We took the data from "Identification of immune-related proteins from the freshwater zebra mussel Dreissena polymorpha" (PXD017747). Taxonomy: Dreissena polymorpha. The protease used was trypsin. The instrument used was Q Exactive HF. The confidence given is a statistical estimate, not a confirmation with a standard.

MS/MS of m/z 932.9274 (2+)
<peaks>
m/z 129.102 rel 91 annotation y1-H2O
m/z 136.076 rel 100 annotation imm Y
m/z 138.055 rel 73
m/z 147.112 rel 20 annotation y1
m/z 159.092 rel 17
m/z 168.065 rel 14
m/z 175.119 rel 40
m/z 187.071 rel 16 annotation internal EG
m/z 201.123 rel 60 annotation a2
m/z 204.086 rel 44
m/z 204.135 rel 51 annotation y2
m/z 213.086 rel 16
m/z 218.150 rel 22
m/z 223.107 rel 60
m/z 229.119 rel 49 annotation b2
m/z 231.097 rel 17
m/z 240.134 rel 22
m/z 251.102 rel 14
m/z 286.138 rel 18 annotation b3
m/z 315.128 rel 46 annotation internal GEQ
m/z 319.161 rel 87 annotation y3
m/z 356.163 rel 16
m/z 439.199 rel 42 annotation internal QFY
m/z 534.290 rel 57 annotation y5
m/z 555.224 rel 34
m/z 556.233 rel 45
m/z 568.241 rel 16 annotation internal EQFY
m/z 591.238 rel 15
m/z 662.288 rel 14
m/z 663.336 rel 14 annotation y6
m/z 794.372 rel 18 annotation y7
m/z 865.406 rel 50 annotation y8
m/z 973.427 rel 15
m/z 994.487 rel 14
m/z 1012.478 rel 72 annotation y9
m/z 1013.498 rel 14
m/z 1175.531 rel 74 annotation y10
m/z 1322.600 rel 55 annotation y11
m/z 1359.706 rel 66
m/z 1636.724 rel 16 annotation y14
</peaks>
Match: VEGEQFYFAMESKN[Deamidated]GK (99%)
Modifications: deamidation on N14
Chemical formula: C83H121N19O28S
Share of listed intensity explained: 62%
Bond coverage: 12 of 15
Source protein: Uncharacterized protein (DPMN_154696, A0A9D4JAM8)
Organism: Dreissena polymorpha
Order not fixed by the main ion series: V1-E2, E4-Q5, S12-K13